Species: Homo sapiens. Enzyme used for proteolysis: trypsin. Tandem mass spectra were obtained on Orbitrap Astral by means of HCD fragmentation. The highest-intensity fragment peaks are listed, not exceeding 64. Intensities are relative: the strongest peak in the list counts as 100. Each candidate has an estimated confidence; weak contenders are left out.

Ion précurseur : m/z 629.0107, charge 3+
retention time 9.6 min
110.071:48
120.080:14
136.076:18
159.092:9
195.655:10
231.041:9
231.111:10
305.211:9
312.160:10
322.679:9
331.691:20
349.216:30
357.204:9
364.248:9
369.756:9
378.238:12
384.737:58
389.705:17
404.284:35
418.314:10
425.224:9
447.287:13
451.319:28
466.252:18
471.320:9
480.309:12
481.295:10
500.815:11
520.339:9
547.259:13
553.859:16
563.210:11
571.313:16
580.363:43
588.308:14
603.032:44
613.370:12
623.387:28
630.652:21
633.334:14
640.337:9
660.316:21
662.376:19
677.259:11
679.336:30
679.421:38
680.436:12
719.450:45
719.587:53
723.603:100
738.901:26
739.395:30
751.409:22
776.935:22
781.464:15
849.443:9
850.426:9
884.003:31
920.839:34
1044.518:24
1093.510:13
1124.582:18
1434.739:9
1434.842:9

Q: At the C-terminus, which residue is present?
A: Lysine (K).

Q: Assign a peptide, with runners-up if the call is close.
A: [TMTpro]-VC[Carbamidomethyl]DVAEDLVEK[TMTpro]
Confidence: very strong, 99%
Other candidates: -

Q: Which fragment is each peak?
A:
  305.211 whole tag
  404.284 b1
  451.319 y1
  580.363 y2
  679.336 b3
  679.421 y3
  849.443 b5
  1093.510 b7

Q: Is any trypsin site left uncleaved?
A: Missed cleavages: none.

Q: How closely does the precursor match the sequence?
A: The theoretical m/z is 629.0126, which gives an error of -3.0 ppm.

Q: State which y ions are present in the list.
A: y1, y2 and y3.